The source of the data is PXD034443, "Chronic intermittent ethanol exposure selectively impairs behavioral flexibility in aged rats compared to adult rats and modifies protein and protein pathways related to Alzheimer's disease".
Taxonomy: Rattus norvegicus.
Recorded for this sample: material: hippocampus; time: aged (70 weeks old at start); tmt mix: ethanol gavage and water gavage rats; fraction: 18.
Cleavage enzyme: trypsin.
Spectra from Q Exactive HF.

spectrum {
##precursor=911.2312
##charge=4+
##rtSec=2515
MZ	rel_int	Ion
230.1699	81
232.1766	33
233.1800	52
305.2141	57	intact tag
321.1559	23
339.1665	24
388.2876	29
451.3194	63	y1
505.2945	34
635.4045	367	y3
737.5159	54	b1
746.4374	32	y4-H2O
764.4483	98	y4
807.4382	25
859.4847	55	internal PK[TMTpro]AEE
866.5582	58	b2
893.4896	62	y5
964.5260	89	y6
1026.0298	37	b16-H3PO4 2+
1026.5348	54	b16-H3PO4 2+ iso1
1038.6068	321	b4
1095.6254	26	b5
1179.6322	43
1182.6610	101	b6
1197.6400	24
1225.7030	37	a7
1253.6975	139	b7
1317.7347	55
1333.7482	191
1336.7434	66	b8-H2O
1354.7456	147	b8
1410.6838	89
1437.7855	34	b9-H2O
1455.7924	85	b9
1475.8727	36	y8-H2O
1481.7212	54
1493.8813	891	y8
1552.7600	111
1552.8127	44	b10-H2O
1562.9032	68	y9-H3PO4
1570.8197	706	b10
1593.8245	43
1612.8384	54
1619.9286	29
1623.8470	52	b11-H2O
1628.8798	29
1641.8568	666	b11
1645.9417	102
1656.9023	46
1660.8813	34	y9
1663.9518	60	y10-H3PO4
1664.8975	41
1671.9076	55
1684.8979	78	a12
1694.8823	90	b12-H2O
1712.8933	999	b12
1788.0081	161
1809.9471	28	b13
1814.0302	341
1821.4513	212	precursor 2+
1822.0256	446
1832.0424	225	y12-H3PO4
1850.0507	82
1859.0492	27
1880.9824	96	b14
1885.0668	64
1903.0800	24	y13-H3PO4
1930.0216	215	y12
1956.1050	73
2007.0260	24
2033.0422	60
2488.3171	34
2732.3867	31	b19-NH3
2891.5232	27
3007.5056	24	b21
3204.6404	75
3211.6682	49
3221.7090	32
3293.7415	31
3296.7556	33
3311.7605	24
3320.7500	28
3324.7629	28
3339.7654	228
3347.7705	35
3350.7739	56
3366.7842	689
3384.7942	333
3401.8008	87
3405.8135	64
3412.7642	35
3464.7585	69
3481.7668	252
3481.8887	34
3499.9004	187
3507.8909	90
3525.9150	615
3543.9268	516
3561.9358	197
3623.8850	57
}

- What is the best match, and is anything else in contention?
  [TMTpro]-K[TMTpro]EGDGSATTDAAPATS[Phospho]PK[TMTpro]AEEPSK[TMTpro] (prob. 0.99)